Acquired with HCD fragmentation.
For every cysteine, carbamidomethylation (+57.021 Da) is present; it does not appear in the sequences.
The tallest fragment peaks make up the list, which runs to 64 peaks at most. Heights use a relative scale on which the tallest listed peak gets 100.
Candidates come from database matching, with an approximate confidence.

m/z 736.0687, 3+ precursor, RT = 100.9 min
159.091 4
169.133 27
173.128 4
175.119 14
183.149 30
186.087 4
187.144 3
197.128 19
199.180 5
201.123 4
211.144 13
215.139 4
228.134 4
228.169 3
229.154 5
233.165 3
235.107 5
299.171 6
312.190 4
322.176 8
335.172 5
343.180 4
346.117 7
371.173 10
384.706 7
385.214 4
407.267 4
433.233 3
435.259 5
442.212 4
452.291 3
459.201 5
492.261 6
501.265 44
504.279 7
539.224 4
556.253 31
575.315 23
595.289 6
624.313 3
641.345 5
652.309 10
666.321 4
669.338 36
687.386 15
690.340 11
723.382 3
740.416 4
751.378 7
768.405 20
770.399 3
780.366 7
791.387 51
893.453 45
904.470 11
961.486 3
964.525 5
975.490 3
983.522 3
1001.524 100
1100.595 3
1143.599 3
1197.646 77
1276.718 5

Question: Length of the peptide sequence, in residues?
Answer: 20 amino acid residues.

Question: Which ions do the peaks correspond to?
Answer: 175.119 [y1 +R] | 504.279 [y4 +TLD] | 575.315 [y5 +A] | 690.340 [y6 +N[Deamidated]] | 791.387 [y7 +T] | 904.470 [y8 +I] | 1001.524 [y9 +P] | 501.265 [y9++] | 1100.595 [y10 +V] | 1197.646 [y11 +P] | 452.291 [b4] | 385.214 [y3-H2O] | 983.522 [y9-H2O] | 492.261 [y9-H2O++] | 322.176 [b3-NH3] | 435.259 [b4-NH3] | 595.289 [b5-NH3] | 666.321 [b6-NH3] | 780.366 [b7-NH3] | 893.453 [b8-NH3] | 169.133 [VP-CO internal] | 183.149 [IP-CO internal] | 186.087 [AN internal] | 187.144 [IT-CO internal] | 197.128 [VP internal] | 211.144 [IP internal] | 215.139 [IT internal] | 228.134 [NL internal] | 299.171 [ANL internal] | 312.190 [PIT internal] | 346.117 [CAN internal] | 371.173 [PLC internal] | 407.267 [PVPI internal] | 442.212 [PLCA internal] | 459.201 [LCAN internal] | 556.253 [PLCAN internal] | 669.338 [PLCANL internal]

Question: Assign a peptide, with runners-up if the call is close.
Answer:
- QIPLCANLVPVPITN[Deamidated]ATLDR, probability 99%

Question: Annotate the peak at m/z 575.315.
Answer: At m/z 575.315 the ion is y5, which denotes the last 5 residues (ATLDR), charge 1+.

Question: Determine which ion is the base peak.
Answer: Peak at m/z 1001.524, assigned y9: the last 9 residues (PITNATLDR), charge 1+.

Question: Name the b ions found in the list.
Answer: b4.